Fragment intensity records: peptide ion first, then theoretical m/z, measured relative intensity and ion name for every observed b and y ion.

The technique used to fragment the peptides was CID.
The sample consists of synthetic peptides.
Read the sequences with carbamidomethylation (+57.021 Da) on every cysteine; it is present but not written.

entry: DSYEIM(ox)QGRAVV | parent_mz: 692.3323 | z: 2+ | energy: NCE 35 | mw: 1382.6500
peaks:
217.155|0.01 y2+
288.192|0.01 y3+
444.293|0.02 y4+
495.172|0.02 b4+
501.314|0.04 y5+
548.740|0.07 b9++
584.259|0.72 b10++
591.303|0.03 y10++
608.256|0.03 b5+
629.373|0.03 y6+
633.793|1.00 b11++
755.292|0.02 b6+
776.408|0.06 y7+
883.350|0.02 b7+
889.492|0.02 y8+
940.372|0.02 b8+
1018.535|0.02 y9+
1096.473|0.07 b9+
1167.510|0.11 b10+

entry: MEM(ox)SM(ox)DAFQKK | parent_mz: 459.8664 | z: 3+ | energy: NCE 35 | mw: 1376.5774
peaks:
261.090|0.12 b2+
275.208|0.02 y2+
311.190|0.23 y5++
368.703|0.01 y6++
403.266|0.03 y3+
408.126|0.02 b3+
442.221|0.09 y7++
485.737|0.12 y8++
495.158|0.02 b4+
550.335|0.14 y4+
559.254|0.91 y9++
616.243|0.04 b10++
621.372|0.03 y5+
623.776|1.00 y10++
736.399|0.02 y6+
757.220|0.09 b6+

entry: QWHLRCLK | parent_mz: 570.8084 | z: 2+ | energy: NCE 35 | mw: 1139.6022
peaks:
413.739|0.80 y6++
420.228|0.20 y3+
441.214|0.40 b6++
452.204|0.40 b3+
497.756|1.00 b7++
506.779|0.80 y7++
565.288|0.60 b4+
689.413|0.40 y5+
826.472|0.60 y6+
994.504|0.40 b7+

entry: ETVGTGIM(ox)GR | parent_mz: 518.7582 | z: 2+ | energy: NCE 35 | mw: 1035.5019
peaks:
175.119|0.03 y1+
231.098|0.06 b2+
232.140|0.14 y2+
330.166|0.06 b3+
354.179|0.08 y7++
379.176|0.31 y3+
403.713|0.39 y8++
488.235|0.08 b5+
492.260|0.42 y4+
549.281|1.00 y5+
650.329|0.17 y6+
707.350|0.53 y7+
805.376|0.03 b8+
806.419|0.17 y8+

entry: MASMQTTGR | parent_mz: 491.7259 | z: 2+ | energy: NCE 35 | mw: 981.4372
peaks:
175.119|0.16 y1+
203.085|0.27 b2+
232.140|0.09 y2+
281.651|0.02 y5++
290.117|0.11 b3+
333.188|0.14 y3+
347.171|0.03 y6++
390.687|0.12 y7++
421.157|0.07 b4+
426.206|0.04 y8++
434.236|0.35 y4+
549.216|0.12 b5+
562.294|0.45 y5+
650.264|0.05 b6+
693.335|0.19 y6+
751.311|0.04 b7+
780.367|1.00 y7+
808.333|0.02 b8+
851.404|0.18 y8+

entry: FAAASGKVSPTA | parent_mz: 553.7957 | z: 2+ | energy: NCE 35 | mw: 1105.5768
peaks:
191.103|0.16 y2+
219.113|0.31 b2+
288.155|0.38 y3+
290.150|0.42 b3+
361.187|0.27 b4+
373.706|0.02 y8++
375.187|0.13 y4+
409.224|0.02 y9++
410.222|0.02 b9++
444.743|0.13 y10++
448.219|0.22 b5+
458.748|0.06 b10++
474.256|0.08 y5+
480.261|0.03 y11++
505.241|0.05 b6+
509.272|0.33 b11++
602.351|0.07 y6+
633.336|0.08 b7+
659.372|0.67 y7+
732.404|0.21 b8+
746.404|1.00 y8+
817.441|0.42 y9+
819.436|0.66 b9+
888.479|0.70 y10+
959.516|0.03 y11+

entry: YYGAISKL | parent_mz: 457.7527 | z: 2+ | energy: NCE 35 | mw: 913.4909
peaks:
260.197|0.03 y2+
327.134|0.34 b2+
347.229|0.10 y3+
384.155|0.09 b3+
392.205|0.08 b7++
531.350|0.04 y5+
568.277|0.07 b5+
588.372|1.00 y6+
655.309|0.02 b6+
751.435|0.05 y7+
783.404|0.10 b7+

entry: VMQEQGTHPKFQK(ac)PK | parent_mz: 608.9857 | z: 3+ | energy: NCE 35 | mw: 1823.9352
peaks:
231.116|0.05 b2+
244.166|0.02 y2+
345.203|0.01 y5++
359.175|0.04 b3+
457.777|0.11 y7++
488.217|0.03 b4+
526.306|0.54 y8++
542.330|0.01 y4+
568.779|0.01 b10++
576.830|0.06 y9++
669.370|0.15 y11++
689.398|0.01 y5+
733.891|0.31 y12++
774.345|0.01 b7+
791.396|0.03 b13++
797.920|1.00 y13++
839.922|0.01 b14++
863.441|0.13 y14++
911.404|0.03 b8+
914.546|0.04 y7+

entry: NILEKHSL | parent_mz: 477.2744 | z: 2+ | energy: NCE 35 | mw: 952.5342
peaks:
219.134|0.12 y2+
228.134|0.25 b2+
242.648|0.04 y4++
341.218|0.12 b3+
356.193|0.16 y3+
363.711|0.18 y6++
368.211|0.03 b6++
411.727|0.47 b7++
420.253|0.70 y7++
470.261|0.04 b4+
484.288|0.09 y4+
598.356|0.02 b5+
613.330|0.23 y5+
726.414|1.00 y6+
735.415|0.03 b6+
822.447|0.04 b7+
839.499|0.02 y7+

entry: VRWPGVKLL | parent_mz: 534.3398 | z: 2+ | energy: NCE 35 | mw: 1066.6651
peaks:
245.186|0.06 y2+
256.177|0.03 b2+
373.281|0.05 y3+
412.250|0.05 b7++
442.256|0.04 b3+
468.793|1.00 b8++
596.330|0.02 b5+
626.424|0.03 y6+
695.399|0.32 b6+
812.503|0.02 y7+
823.494|0.22 b7+

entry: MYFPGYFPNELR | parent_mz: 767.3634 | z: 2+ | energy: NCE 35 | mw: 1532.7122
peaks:
288.203|0.03 y2+
295.111|0.13 b2+
442.180|0.30 b3+
539.232|0.01 b4+
546.777|0.52 y9++
596.254|0.03 b5+
620.311|0.80 y10++
628.341|0.19 y5+
701.843|0.02 y11++
759.317|0.12 b6+
775.410|0.19 y6+
906.385|0.12 b7+
938.473|0.05 y7+
995.495|0.05 y8+
1092.547|1.00 y9+
1239.616|0.07 y10+
1246.524|0.02 b10+
1359.608|0.01 b11+

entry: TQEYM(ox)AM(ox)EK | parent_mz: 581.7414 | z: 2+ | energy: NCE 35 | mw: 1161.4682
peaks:
230.114|0.31 b2+
276.155|0.01 y2+
359.156|0.12 b3+
423.191|0.06 y3+
467.188|0.01 y7++
494.228|0.11 y4+
522.219|0.10 b4+
531.218|0.06 y8++
641.263|0.11 y5+
669.255|0.03 b5+
740.292|0.05 b6+
804.327|0.41 y6+
887.327|0.02 b7+
933.369|1.00 y7+
1016.370|0.03 b8+

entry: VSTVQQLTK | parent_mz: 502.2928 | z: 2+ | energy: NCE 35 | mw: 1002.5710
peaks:
147.113|0.11 y1+
187.108|1.00 b2+
248.160|0.25 y2+
288.155|0.07 b3+
358.719|0.11 y6++
361.245|0.14 y3+
387.224|0.04 b4+
409.243|0.39 y7++
452.759|0.21 y8++
489.303|0.25 y4+
515.282|0.07 b5+
617.362|0.64 y5+
643.341|0.39 b6+
716.430|0.25 y6+
756.425|0.21 b7+
817.478|0.61 y7+
857.473|0.21 b8+
904.510|0.14 y8+